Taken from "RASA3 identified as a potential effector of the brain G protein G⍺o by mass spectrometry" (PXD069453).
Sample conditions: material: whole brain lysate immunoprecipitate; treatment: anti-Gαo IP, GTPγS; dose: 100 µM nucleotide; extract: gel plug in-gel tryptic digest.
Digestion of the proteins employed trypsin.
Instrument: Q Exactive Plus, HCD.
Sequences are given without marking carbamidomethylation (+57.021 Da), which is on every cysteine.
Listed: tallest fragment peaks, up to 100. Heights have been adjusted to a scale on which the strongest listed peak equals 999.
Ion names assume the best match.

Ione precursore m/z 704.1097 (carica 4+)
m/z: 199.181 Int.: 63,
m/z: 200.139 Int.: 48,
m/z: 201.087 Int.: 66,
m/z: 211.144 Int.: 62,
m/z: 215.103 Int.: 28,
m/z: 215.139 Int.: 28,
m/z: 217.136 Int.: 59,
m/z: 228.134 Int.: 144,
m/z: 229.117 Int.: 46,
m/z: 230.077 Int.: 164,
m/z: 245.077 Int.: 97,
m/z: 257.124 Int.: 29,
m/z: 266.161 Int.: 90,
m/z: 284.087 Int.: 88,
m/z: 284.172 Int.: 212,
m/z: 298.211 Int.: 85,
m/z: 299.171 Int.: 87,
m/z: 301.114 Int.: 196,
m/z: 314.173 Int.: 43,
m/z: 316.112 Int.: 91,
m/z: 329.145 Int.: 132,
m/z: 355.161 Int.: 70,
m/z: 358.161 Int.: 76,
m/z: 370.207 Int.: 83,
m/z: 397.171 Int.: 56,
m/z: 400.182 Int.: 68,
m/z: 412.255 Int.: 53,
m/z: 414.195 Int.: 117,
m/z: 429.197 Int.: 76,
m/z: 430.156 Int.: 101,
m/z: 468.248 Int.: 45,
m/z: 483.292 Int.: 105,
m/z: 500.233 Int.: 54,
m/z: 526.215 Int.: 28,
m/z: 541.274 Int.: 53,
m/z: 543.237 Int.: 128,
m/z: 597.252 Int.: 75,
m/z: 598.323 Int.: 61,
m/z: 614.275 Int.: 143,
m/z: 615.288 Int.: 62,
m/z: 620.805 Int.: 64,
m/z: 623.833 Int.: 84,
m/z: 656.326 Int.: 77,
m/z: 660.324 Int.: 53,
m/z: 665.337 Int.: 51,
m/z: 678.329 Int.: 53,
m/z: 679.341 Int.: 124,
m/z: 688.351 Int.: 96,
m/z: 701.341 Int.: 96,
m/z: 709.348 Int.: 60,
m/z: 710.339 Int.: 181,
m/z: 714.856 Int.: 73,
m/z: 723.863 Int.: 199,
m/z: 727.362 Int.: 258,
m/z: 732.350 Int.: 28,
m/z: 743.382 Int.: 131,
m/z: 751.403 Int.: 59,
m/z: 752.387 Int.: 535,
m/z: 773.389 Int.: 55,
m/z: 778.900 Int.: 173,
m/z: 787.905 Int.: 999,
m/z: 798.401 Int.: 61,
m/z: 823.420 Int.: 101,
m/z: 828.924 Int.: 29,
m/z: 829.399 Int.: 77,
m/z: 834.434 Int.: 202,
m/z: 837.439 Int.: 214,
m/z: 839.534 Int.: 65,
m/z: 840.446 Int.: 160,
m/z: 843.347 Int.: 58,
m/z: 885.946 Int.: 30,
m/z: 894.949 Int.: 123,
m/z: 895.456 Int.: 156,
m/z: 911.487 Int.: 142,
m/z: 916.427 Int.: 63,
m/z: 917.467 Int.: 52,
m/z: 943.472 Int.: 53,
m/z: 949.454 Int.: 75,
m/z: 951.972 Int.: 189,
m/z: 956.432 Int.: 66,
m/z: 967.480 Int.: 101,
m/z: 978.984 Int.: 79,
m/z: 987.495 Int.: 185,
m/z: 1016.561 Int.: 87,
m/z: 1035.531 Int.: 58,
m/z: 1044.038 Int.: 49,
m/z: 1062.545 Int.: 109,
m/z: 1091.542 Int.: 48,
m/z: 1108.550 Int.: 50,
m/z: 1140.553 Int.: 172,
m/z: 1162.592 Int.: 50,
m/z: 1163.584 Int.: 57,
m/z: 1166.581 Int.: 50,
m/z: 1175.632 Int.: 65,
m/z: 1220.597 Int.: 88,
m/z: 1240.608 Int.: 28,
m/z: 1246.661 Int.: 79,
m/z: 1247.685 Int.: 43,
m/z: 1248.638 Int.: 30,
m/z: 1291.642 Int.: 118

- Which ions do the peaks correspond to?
  - y2 +HK, 284.17
- y4 +QE, 541.27
- y5 +H, 678.33
- y6 +R, 834.43
- y7 +D, 949.45
- y8 +L, 1062.55
- y9 +L, 1175.63
- y10 +A, 1246.66
- y10^2+, 623.83
- y11^2+ +E, 688.35
- y13^2+ +GA, 752.39
- y14^2+ +A, 787.91
- y15^2+ +V, 837.44
- y16^2+ +D, 894.95
- y17^2+ +N, 951.97
- y18^2+ +A, 987.50
- y19^2+ +L, 1044.04
- y20^2+ +E, 1108.55
- b3 +ALI, 298.21
- b4 +N, 412.26
- b5 +A, 483.29
- b6 +D, 598.32
- b7 +E, 727.36
- b8 +L, 840.45
- b9 +A, 911.49
- b11 +ND, 1140.55
- y2-H2O, 266.16
- y5-H2O, 660.32
- y11-H2O^2+, 679.34
- y13-H2O^2+, 743.38
- y14-H2O^2+, 778.90
- y15-NH3^2+, 828.92
- y16-H2O^2+, 885.95
- y17-NH3^2+, 943.47
- y18-NH3^2+, 978.98
- y19-NH3^2+, 1035.53
- b7-H2O, 709.35
- b7-NH3, 710.34
- b8-NH3, 823.42
- internal IN-CO, 200.14
- internal AE, 201.09
- internal DV, 215.10
- internal IN, 228.13
- internal LD, 229.12
- internal ND, 230.08
- internal DE, 245.08
- internal INA, 299.17
- internal NAD, 301.11
- internal ELA, 314.17
- internal ADE, 316.11
- internal NDV, 329.15
- internal DEL, 358.16
- internal ANDV, 400.18
- internal INAD, 414.20
- internal ADEL, 429.20
- internal NADE, 430.16
- y16^2+ isotope, 895.46

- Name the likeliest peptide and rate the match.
  * ALINADELANDVAGAEALLDRHQEHK, 99%

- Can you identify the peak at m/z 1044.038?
  The ion at m/z 1044.038 is y19^2+, corresponding to the last 19 residues (LANDVAGAEALLDRHQEHK), charge 2+.